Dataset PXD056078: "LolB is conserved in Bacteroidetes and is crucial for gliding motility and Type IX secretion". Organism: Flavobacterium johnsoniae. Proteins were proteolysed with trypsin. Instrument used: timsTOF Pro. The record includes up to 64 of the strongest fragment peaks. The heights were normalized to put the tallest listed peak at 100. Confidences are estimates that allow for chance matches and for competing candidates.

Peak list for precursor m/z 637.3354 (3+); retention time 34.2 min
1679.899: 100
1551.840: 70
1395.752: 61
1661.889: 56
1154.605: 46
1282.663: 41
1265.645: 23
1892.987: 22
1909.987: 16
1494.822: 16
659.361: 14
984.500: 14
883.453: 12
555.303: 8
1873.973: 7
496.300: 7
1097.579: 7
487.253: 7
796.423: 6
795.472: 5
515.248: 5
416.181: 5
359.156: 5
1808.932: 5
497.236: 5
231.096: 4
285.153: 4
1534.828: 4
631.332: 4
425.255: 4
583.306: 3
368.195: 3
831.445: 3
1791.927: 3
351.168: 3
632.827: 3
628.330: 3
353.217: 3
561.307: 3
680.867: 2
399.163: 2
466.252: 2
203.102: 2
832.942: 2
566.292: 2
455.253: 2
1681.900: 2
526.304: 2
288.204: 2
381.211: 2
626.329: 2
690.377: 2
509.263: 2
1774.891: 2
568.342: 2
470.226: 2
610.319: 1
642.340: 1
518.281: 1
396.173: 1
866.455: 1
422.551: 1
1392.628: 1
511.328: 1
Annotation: y2 +LR at 288.204 | y4 +AH at 496.300 | y5 +Y at 659.361 | y6 +H at 796.423 | y7 +S at 883.453 | y8 +T at 984.500 | y9 +L at 1097.579 | y10 +G at 1154.605 | y11 +Q at 1282.663 | y12 +I at 1395.752 | y13 +V at 1494.822 | y14 +G at 1551.840 | y15 +Q at 1679.899 | y16 +E at 1808.932 | b2 +TE at 231.096 | b3 +Q at 359.156 | b4 +G at 416.181 | b5 +V at 515.248 | b6 +I at 628.330 | b12^2 at 626.329 | y5-NH3 at 642.340 | y11-NH3 at 1265.645 | y11-H2O^2 at 632.827 | y14-NH3 at 1534.828 | y15-H2O at 1661.889 | y15-H2O^2 at 831.445 | y16-NH3 at 1791.927 | b5-H2O at 497.236 | b6-H2O at 610.319 | a2 at 203.102 | a5 at 487.253 | prec-H2O^3 at 631.332 | prec at 1909.987 | internal QGV at 285.153
Ranking:
1. TEQGVIQGLTSHYAHLR 99%
Modifications: none
Chemical formula: C83H132N26O26
Mass error: +2.0 ppm
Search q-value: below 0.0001
Residues whose order the peaks leave open: A14-H15, L16-R17